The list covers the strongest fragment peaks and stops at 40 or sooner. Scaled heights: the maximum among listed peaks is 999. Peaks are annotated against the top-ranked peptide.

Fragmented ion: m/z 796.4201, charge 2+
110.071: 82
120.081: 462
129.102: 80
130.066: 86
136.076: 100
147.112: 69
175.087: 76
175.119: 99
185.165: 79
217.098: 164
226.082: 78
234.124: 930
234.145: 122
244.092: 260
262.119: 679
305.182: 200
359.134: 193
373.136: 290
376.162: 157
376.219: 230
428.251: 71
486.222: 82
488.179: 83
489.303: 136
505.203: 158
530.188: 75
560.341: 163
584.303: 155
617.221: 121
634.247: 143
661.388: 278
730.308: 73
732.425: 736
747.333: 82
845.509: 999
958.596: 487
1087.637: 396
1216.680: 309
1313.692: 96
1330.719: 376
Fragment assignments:
120.081: Imm-F
129.102: y1-H2O
147.112: y1
226.082: internal NE-H2O
234.124: a2
234.145: y2
244.092: internal NE
262.119: b2
305.182: y3
359.134: b3-NH3
373.136: internal NEE
376.162: b3
376.219: y4
486.222: internal NEEI
488.179: b4-NH3
489.303: y5
505.203: b4
560.341: y6
617.221: b5-NH3
634.247: b5
661.388: y7
730.308: b6-NH3
732.425: y8
747.333: b6
845.509: y9
958.596: y10
1087.637: y11
1216.680: y12
1313.692: y13-NH3
1330.719: y13
Hits:
1. NFNEEIIATALAASK (prob. 99%)
Modifications: none
Theoretical neutral mass: 1590.8253 Da
Precursor error: +0.2 ppm
Intensity explained: 90%
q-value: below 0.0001
Protein: TRAP dicarboxylate transporter-DctP subunit (Pden_0193, A1AYG5)
Species: Paracoccus denitrificans
Precursor neutral mass: 1590.826 Da
Order not shown by the fragments: N1-F2

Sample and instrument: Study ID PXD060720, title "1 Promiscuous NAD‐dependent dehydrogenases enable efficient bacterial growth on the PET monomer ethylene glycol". Taxonomy: Paracoccus denitrificans SD1. Experimental condition: material: cells. The digesting enzyme was trypsin. The spectra come from Orbitrap Exploris 480, and fragmentation was by HCD.